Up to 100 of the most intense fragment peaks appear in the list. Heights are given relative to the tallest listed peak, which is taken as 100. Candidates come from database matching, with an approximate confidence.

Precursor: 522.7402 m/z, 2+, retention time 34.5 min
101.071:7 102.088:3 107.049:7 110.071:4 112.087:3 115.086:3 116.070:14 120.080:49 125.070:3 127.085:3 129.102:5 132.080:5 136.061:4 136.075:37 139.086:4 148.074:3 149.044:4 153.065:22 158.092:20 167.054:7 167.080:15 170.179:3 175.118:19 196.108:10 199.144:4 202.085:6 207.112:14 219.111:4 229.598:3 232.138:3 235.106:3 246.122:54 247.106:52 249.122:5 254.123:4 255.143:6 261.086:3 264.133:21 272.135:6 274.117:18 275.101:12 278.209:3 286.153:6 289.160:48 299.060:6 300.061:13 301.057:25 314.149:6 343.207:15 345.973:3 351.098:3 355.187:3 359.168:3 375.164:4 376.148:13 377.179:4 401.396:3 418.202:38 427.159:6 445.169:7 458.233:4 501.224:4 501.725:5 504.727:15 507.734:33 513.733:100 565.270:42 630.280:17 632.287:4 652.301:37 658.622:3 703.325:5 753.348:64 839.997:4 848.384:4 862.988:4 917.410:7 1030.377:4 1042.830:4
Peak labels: y1+ +R 175.118, y2+ +G 232.138, y3+ +G 289.160, y4+ +E 418.202, y5+ +F 565.270, y6+ +S 652.301, y7+ +T 753.348, y7++ 377.179, y1-NH3+ 158.092, y3-NH3+ 272.135, b2-H2O+ 274.117, b2-NH3+ 275.101, b3-H2O+ 375.164, b3-NH3+ 376.148, a1+ 101.071, a2+ 264.133, precursor-H2O++ 513.733, SF-CO internal 207.112, SF internal 235.106, imm(R-NH3) 112.087, imm(F) 120.080, imm(Y) 136.075
Peptide call: QYTSFEGGR
Chance of being right: 99%
Close rivals: none in contention
Chemical formula: C45H65N13O16
Calculated monoisotopic mass: 1043.4672 Da
Precursor error: -1.3 ppm
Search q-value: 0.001

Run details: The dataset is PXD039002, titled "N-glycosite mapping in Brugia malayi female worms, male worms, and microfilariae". The sample material stems from Brugia malayi. Experimental condition: material: whole worms; time: adult female; treatment: PNGase F deglycosylation in 18O water; extract: total tryptic peptides (no enrichment). Proteolysis was carried out with trypsin. How were the spectra acquired? On Q Exactive, using HCD.